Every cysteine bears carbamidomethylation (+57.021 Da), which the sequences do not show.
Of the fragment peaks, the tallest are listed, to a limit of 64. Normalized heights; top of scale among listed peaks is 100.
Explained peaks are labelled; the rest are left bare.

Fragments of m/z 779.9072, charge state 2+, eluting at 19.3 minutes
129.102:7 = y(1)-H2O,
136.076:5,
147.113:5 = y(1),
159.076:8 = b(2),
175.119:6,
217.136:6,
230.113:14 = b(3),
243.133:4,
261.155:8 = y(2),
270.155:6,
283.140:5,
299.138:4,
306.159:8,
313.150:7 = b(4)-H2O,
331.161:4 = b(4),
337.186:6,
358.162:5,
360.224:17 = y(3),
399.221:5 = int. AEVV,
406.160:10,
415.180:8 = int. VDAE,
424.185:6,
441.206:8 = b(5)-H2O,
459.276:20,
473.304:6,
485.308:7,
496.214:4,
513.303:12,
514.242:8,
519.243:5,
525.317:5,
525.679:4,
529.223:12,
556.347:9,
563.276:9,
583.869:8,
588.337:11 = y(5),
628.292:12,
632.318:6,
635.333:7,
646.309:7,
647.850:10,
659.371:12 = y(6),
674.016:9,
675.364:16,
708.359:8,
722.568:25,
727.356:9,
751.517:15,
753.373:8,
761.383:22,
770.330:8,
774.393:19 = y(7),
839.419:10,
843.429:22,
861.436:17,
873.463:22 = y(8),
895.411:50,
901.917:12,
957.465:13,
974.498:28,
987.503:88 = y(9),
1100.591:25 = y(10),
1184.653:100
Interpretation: SAATQINVDAEVVNK
ID confidence: 0.99
Not ruled out: -
Chemical formula: C65H111N19O25
Calculated monoisotopic mass: 1557.7999 Da
Mass error: -0.0 ppm
Matched intensity: 31%
Cleavages seen: 12 of 14
Protein match: Uncharacterized protein (PPAR00522_LOCUS3535, A0A7S0URC0)
Location: 35-49
Cleavage: one end was not made by the enzyme

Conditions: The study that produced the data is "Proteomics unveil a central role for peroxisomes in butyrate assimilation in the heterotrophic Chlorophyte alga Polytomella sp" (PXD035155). Sample species: Polytomella sp. SAG 198.80. Sample details: strain: SAG 198.80; material: cells; medium: HBP medium with butyrate (1 gC/L); time: exponential growth phase. The sample was digested using trypsin. Instrument: Q Exactive HF.